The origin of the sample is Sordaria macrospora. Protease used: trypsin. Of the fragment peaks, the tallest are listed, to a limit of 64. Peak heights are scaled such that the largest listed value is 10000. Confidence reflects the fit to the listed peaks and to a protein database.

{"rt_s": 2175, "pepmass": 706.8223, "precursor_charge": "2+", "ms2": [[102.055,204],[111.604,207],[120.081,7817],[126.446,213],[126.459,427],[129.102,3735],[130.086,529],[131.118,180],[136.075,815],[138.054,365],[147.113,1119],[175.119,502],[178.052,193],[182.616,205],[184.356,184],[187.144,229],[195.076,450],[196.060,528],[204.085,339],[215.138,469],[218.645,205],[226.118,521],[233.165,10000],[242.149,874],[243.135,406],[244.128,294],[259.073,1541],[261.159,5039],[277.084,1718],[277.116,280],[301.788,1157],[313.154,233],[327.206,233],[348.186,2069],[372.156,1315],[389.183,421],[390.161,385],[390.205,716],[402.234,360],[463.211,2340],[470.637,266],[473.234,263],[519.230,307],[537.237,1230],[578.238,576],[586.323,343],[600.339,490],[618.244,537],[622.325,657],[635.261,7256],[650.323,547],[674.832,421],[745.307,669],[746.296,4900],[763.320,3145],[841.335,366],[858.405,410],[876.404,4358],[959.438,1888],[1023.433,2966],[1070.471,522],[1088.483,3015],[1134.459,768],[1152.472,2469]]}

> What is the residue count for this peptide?
12 amino acid residues.

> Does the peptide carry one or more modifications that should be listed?
Yes, it bears oxidation on M4.

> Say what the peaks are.
imm(E) 102.06; imm(F) 120.08; y1-H2O 129.10; y1-NH3 130.09; y1 147.11; internal LE-CO 215.14; a2 233.17; internal LQ 242.15; internal LE 243.14; y2-NH3 244.13; internal EM(ox)-H2O 259.07; b2 261.16; internal EM(ox) 277.08; y3 348.19; internal M(ox)LQ 389.18; b3 390.21; y4 463.21; b4-H2O 519.23; b4 537.24; y5 578.24; b5-CH4SO 586.32; y6-NH3 618.24; a5 622.33; y6 635.26; b5 650.32; y7-H2O 745.31; y7-NH3 746.30; y7 763.32; y8-H2O 858.41; y8 876.40; y9-CH4SO 959.44; y9 1023.43; y10-CH4SO 1088.48; b10-H2O 1134.46; b10 1152.47

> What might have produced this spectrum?
FLEM(ox)LQGDDSNK (0.99)